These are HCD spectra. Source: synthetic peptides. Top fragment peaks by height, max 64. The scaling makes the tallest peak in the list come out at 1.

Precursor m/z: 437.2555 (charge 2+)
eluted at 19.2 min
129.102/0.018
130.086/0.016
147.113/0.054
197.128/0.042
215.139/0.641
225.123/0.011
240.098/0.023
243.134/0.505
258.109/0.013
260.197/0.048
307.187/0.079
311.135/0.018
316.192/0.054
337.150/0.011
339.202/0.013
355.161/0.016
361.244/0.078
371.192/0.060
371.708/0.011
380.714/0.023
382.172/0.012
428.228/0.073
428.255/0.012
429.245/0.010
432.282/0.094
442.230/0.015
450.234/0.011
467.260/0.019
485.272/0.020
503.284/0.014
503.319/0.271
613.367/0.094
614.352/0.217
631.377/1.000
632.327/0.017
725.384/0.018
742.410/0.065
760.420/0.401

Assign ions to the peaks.
ion	m/z
y1 +K	147.113
y2 +L	260.197
y3 +T	361.244
y4 +A	432.282
y5 +A	503.319
y6 +Q	631.377
y6++	316.192
y7 +E	760.420
y7++	380.714
b2 +LE	243.134
b3 +Q	371.192
b4 +A	442.230
y1-H2O	129.102
y1-NH3	130.086
y6-H2O	613.367
y6-NH3	614.352
y6-H2O++	307.187
y7-H2O	742.410
y7-H2O++	371.708
b2-H2O	225.123
a2	215.139
parent-H2O++	428.255
int(EQ-H2O)	240.098
int(EQ)	258.109

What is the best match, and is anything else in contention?
LEQAATLK (prob. 99%)

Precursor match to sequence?
By calculation the m/z is 437.2556, which means an error of -0.3 ppm.